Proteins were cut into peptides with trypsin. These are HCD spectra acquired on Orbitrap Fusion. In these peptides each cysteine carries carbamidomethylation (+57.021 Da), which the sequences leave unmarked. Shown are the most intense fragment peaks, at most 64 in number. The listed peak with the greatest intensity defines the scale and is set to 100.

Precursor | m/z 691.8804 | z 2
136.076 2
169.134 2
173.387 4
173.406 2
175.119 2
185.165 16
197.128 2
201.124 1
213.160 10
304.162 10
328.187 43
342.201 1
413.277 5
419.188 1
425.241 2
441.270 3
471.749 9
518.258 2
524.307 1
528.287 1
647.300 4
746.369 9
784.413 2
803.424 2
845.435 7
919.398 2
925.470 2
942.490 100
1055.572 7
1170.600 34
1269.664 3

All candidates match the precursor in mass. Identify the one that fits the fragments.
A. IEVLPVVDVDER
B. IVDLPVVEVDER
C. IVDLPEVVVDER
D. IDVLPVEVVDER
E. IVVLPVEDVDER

Which one? B, IVDLPVVEVDER. Compare the matched b and y ions: 6 for A, 16 for B, 14 for C, 13 for D and 7 for E.

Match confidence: high, 99%
Peak annotations:
* 169.134 = int. PV-28
* 175.119 = y(1)
* 185.165 = a(2)
* 197.128 = int. PV
* 213.160 = b(2)
* 304.162 = y(2)
* 328.187 = b(3)
* 413.277 = a(4)
* 419.188 = y(3)
* 425.241 = int. VDLP
* 441.270 = b(4)
* 471.749 = y(8)^2+
* 518.258 = y(4)
* 524.307 = int. PVVEV
* 528.287 = y(9)^2+
* 647.300 = y(5)
* 746.369 = y(6)
* 845.435 = y(7)
* 925.470 = y(8)-17
* 942.490 = y(8)
* 1055.572 = y(9)
* 1170.600 = y(10)
* 1269.664 = y(11)